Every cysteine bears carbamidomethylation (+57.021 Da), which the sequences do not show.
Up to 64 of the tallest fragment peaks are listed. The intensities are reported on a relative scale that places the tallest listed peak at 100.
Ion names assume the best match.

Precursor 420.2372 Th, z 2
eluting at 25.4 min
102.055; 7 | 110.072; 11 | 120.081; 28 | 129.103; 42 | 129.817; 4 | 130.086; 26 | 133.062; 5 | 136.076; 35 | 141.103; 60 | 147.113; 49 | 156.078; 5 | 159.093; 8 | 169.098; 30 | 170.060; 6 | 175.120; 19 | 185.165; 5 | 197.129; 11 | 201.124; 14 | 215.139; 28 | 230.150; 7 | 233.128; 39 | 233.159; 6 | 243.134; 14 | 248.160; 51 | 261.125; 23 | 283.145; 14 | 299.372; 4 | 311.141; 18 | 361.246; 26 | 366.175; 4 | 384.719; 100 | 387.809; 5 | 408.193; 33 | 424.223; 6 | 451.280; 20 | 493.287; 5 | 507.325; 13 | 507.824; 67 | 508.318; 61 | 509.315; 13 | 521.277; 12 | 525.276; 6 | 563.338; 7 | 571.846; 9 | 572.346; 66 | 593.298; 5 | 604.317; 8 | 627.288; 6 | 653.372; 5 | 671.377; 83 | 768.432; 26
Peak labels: immonium F = 120.081 | y1-H2O = 129.103 | y1-NH3 = 130.086 | immonium Y = 136.076 | a2 = 141.103 | y1 = 147.113 | b2 = 169.098 | internal LT-H2O = 197.129 | internal LT = 215.139 | y2-H2O = 230.150 | internal PY-CO = 233.128 | y2 = 248.160 | internal PY = 261.125 | internal YF-CO = 283.145 | internal YF = 311.141 | y3 = 361.246 | y6(2+) = 384.719 | internal PYF = 408.193 | internal YFL = 424.223 | y4 = 508.318 | internal PYFL = 521.277 | internal YFLT = 525.276 | y5-H2O = 653.372 | y5 = 671.377 | y6 = 768.432
Shortlist:
1. APYFLTK, 0.75
2. APYFITK, 0.20
Neutral mass: 838.460 Da

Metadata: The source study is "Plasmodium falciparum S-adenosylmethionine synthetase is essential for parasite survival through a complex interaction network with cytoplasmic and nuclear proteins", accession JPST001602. Recorded for this sample: organism: Plasmodium falciparum; strain: NF54; extract: streptavidin pull-down of biotinylated proteins; method: nanoLC-MS/MS Orbitrap Exploris 480 DDA positive mode. Peptides were generated by digestion with trypsin. Fragmentation was done with HCD.